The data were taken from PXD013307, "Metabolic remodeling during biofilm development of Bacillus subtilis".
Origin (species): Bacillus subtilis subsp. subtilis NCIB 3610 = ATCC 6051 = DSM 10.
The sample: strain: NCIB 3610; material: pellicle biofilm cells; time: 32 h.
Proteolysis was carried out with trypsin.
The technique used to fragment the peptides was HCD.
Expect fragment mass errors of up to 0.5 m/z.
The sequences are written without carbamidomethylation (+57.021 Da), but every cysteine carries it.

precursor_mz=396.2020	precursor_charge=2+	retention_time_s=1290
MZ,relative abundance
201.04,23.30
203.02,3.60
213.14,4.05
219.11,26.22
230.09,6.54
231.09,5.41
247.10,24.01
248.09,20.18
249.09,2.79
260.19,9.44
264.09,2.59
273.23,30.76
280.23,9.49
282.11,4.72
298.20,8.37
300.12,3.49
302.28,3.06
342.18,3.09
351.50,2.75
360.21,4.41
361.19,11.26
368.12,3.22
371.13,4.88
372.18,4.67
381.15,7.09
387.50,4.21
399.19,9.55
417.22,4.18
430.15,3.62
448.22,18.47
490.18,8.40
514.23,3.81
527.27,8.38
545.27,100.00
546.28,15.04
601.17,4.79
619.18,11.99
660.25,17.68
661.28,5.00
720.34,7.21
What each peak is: 248.09 y2 | 361.19 y3 | 448.22 y4 | 545.27 y5 | 273.23 y5++ | 660.25 y6 | 247.10 b2 | 230.09 y2-H2O | 430.15 y4-H2O | 527.27 y5-H2O | 219.11 a2 | 546.28 y5 iso1 | 661.28 y6 iso1
Ranking: {"MDPSLTK": "99%"}
Modifications: none
Chemical formula: C33H58N8O12S
Calculated monoisotopic mass: 790.3895 Da
Precursor error: -0.1 ppm
Intensity explained: 64%
Bonds covered: 5 of 6
Measured neutral mass: 790.389 Da